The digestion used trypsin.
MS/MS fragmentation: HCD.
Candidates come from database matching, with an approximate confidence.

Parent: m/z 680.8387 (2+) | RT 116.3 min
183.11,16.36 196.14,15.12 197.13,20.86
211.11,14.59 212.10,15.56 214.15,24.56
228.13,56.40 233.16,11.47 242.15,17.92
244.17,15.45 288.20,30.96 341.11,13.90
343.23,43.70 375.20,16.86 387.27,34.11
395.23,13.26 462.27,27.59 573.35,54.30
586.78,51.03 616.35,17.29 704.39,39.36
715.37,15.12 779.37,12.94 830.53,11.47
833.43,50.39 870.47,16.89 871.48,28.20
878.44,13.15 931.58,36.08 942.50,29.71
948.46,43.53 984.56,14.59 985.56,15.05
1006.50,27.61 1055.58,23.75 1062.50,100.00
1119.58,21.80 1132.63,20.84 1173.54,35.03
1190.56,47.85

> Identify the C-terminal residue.
Residue: arginine (R).

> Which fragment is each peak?
mz,ion
288.20,y2 +LR
387.27,y3 +V
573.35,y4 +W
704.39,y5 +M
833.43,y6 +E
948.46,y7 +D
1062.50,y8 +N
1190.56,y9 +Q
1173.54,y9-NH3
586.78,y9-H2O 2+
228.13,internal-VQ

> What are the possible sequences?
AVQNDEMWVLR
Match confidence: 99%
Next best: -
Likely interfering peptide: QLIGAVTNM[+15.9949]IER, 2+, precursor 680.87. Ions: b2 242.15, y6 779.37, y7 878.44, y9 1006.50, y10 1119.58